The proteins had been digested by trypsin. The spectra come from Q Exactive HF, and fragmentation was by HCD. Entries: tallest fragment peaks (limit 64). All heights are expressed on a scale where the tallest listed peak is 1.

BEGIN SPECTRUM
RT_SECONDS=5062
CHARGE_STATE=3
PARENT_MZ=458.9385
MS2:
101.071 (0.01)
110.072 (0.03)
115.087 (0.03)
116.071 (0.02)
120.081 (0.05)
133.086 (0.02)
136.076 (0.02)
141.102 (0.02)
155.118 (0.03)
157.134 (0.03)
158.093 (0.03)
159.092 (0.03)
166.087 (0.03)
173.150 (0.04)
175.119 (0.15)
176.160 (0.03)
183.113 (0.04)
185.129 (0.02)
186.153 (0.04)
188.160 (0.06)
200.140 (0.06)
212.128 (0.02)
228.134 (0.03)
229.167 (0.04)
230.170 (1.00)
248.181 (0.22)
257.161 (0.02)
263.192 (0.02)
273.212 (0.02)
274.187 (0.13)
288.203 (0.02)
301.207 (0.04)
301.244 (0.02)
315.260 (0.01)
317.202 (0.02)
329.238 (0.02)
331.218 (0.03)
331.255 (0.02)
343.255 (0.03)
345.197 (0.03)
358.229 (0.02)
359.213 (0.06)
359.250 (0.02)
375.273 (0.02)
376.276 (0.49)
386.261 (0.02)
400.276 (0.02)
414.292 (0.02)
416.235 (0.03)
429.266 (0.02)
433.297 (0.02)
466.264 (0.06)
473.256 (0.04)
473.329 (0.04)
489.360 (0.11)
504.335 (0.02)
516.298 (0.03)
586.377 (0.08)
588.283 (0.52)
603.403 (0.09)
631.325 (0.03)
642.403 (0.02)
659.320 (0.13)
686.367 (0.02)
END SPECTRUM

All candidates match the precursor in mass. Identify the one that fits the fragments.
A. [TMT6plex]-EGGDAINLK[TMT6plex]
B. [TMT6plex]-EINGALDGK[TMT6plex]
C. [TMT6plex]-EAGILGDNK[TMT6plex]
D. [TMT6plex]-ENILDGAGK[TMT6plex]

The peptide is [TMT6plex]-EGGDAINLK[TMT6plex] (A).

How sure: 99%
Identified fragments:
cleaved tag	230.170
a_1	331.218
b_1	359.213
y_1-NH3	359.250
y_1	376.276
b_2	416.235
b_3	473.256
y_2	489.360
y_3-NH3	586.377
b_4	588.283
y_3	603.403
a_5	631.325
b_5	659.320